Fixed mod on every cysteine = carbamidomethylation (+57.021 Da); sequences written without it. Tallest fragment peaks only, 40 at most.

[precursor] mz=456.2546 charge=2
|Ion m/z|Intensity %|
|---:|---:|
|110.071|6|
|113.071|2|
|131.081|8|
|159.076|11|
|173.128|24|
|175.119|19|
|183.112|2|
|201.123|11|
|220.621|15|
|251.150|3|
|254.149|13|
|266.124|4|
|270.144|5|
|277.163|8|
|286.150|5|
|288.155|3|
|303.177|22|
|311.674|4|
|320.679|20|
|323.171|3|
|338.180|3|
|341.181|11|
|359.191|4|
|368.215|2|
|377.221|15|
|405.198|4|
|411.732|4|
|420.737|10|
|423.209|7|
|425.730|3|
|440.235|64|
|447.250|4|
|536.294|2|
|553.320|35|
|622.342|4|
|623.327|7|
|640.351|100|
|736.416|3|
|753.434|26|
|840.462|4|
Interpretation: ASLSIHQR
Confidence: 0.99
Competing matches: none found
Calculated mass: 910.4985 Da | Precursor error: -4.2 ppm | Share of listed intensity explained: 94% | Bonds covered: 7 of 7 | Organism: Homo sapiens | Observed mass: 910.495 Da | Stretches of unproven order: none
Ions assigned: imm(H) at 110.071 | a2 at 131.081 | b2 at 159.076 | int(SL-28) at 173.128 | y1 at 175.119 | int(SL-18) at 183.112 | int(SL) at 201.123 | int(IH) at 251.150 | b3-18 at 254.149 | int(HQ) at 266.124 | int(SLS-18) at 270.144 | y4(2+) at 277.163 | y2-17 at 286.150 | int(SLS) at 288.155 | y2 at 303.177 | y5-18(2+) at 311.674 | y5(2+) at 320.679 | int(SIH) at 338.180 | b4-18 at 341.181 | b4 at 359.191 | y6-18(2+) at 368.215 | y6(2+) at 377.221 | y7-18(2+) at 411.732 | y7(2+) at 420.737 | y3-17 at 423.209 | y3 at 440.235 | parent-18(2+) at 447.250 | y4-17 at 536.294 | y4 at 553.320 | y5-18 at 622.342 | y5-17 at 623.327 | y5 at 640.351 | y6 at 753.434 | y7 at 840.462

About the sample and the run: Sample origin: Homo sapiens. Digestion: trypsin. Fragmentation technique: HCD.